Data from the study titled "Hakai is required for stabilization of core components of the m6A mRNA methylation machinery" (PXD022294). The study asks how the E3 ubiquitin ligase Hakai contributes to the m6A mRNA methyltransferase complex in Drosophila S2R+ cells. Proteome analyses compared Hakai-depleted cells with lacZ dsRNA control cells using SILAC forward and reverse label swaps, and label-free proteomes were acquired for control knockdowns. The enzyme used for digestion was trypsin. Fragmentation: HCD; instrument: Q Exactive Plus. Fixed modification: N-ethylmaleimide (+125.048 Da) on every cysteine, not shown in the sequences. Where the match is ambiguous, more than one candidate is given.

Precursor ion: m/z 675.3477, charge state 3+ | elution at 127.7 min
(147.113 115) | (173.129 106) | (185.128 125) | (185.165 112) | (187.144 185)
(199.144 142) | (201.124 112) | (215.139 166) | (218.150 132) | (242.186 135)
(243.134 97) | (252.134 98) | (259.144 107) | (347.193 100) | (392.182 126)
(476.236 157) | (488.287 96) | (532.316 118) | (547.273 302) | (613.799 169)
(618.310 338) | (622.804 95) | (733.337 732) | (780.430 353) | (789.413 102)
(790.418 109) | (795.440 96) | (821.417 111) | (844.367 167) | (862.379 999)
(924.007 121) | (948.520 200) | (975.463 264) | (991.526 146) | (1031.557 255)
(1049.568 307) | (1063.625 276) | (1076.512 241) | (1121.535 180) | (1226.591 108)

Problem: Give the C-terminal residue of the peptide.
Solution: K = lysine.

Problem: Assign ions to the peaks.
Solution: y1 at 147.113, int TL-CO at 187.144, y2-NH3 at 201.124, int TL at 215.139, y2 at 218.150, b2 at 242.186, int LE at 243.134, y3 at 347.193, int IYD at 392.182, y4 at 476.236, y5 at 547.273, y12-H2O++ at 613.799, y6 at 618.310, y12++ at 622.804, y7 at 733.337, b6 at 780.430, y8-H2O at 844.367, y8 at 862.379, b8 at 948.520, y9 at 975.463, b9-H2O at 1031.557, b9 at 1049.568, y10 at 1076.512, y12-H2O at 1226.591

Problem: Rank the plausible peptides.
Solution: IKIYDFPATLEDAAEEAK
Confidence in the match: almost certain

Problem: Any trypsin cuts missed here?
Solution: The number of missed sites is 1: after K2.